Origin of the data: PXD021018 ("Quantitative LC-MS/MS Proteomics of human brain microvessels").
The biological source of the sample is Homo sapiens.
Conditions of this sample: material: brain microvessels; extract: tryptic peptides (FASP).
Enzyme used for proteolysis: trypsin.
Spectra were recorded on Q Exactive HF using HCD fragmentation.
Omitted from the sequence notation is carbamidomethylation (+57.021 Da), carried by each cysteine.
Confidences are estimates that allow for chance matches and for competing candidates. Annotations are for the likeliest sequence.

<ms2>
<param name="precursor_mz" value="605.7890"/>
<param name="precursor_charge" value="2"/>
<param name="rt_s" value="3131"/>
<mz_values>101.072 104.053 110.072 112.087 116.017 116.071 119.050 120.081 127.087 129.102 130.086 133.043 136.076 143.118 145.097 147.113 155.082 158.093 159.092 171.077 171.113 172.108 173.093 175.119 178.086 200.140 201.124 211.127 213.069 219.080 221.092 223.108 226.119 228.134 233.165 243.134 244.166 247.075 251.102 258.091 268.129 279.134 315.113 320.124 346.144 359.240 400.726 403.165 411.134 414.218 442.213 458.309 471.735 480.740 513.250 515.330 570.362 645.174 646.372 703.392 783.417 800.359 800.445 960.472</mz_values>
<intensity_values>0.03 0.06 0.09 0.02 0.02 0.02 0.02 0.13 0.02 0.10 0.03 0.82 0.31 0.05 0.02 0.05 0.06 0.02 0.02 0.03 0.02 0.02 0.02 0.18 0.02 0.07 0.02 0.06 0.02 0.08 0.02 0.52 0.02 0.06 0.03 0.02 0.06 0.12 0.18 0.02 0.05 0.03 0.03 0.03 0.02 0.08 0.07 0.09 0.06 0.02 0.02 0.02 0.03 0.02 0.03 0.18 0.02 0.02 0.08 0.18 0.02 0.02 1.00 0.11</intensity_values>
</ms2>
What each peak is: 175.119 is y1 +R, 359.240 is y3 +AL, 458.309 is y4 +V, 515.330 is y5 +G, 646.372 is y6 +M, 703.392 is y7 +G, 800.445 is y8 +P, 400.726 is y8++, 960.472 is y9 +C, 480.740 is y9++, 251.102 is b2 +SY, 411.134 is b3 +C, 158.093 is y1-NH3, 783.417 is y8-NH3, 223.108 is a2, 127.087 is int(PG-CO), 143.118 is int(VA-CO), 155.082 is int(PG), 171.113 is int(VA), 228.134 is int(GVA), 258.091 is int(CP), 315.113 is int(CPG), 442.213 is int(PGMGV), 513.250 is int(PGMGVA), 104.053 is imm M, 112.087 is imm R-NH3, 133.043 is imm C(cam), 136.076 is imm Y
Putative peptide: SYCPGMGVALR
Confidence: 0.99
Modifications: only the fixed ones; Molecular formula: C51H83N15O15S2; Error: -0.0 ppm; Share of listed intensity explained: 74%; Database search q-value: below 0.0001; Precursor neutral mass: 1209.563 Da; Termini: one end was not made by the enzyme; Stretches of unproven order: S1-Y2, A9-L10